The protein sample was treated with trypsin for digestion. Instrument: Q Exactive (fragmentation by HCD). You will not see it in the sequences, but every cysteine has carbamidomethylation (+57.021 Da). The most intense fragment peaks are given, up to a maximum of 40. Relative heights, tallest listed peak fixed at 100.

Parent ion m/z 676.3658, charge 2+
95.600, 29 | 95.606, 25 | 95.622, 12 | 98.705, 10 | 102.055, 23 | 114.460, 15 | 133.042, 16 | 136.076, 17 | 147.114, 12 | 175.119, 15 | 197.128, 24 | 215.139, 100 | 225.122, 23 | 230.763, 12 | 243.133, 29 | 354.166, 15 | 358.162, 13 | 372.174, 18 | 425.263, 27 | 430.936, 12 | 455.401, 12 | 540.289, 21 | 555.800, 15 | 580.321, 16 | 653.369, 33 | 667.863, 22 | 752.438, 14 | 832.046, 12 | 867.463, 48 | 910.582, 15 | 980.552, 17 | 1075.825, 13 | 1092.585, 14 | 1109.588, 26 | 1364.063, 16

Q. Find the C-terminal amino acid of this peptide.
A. Residue: arginine (R).

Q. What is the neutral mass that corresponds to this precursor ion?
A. 1350.717 Da, i.e. (m/z − 1.00728) × 2.

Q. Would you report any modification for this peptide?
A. Negative.

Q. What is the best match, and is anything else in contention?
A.
1. EIELDVLDHLR, probability 99%

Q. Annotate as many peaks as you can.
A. 175.119: y1 | 425.263: y3 | 540.289: y4 | 653.369: y5 | 752.438: y6 | 867.463: y7 | 980.552: y8 | 1109.588: y9 | 243.133: b2 | 372.174: b3 | 225.122: b2-H2O | 354.166: b3-H2O | 102.055: a1 | 215.139: a2 | 358.162: ELD internal

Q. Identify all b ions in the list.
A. b2 and b3.

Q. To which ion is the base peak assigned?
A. At m/z 215.139 the ion is a2, which denotes the first 2 residues (EI), charge 1+, minus CO.

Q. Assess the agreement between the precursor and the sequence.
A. Theory gives m/z 676.3644; the error is then +2.0 ppm.

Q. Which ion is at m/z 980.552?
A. m/z: 980.552 | Ion: y8 | Description: the last 8 residues (LDVLDHLR), charge 1+